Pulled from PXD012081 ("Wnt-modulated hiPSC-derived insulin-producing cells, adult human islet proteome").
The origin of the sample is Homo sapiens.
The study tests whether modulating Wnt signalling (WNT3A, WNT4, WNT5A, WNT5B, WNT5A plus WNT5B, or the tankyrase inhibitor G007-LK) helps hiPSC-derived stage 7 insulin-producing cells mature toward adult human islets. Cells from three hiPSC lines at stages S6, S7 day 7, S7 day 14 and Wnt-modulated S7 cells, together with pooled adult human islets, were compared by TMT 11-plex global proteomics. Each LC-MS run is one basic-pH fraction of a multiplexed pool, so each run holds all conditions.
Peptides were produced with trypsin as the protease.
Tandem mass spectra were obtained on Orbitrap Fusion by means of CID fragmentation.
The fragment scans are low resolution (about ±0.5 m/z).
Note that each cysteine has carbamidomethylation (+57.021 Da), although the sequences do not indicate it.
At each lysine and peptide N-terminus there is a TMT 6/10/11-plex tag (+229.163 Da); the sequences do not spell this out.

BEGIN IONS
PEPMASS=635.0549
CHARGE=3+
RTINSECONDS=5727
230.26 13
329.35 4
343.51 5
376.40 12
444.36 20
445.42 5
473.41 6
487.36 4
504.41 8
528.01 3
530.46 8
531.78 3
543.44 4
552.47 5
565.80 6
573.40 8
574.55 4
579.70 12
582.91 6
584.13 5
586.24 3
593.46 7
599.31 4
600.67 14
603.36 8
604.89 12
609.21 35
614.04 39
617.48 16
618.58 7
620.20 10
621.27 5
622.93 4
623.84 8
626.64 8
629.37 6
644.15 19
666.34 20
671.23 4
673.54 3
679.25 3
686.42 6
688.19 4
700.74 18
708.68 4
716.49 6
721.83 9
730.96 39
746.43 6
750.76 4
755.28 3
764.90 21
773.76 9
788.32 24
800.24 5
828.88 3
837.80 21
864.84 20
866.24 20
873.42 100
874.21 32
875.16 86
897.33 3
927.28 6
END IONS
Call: VDELNKEIQK, confident
Chemical formula: C76[13C]12H150N17[15N]3O25
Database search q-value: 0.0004
Organism: Homo sapiens
Assigned peaks: 609.21 -> y6^2; 788.32 -> y9^2; 764.90 -> b9^2; 666.34 -> y7^2; 444.36 -> b2; 644.15 -> b7^2; 700.74 -> b8^2; 617.48 -> y3; 579.70 -> b6^2; 376.40 -> y1; 573.40 -> b3; 504.41 -> y2; 618.58 -> y3 M+1; 746.43 -> y4; 686.42 -> b4; 552.47 -> y5^2; 445.42 -> b2 M+1; 574.55 -> b3 M+1; 329.35 -> b1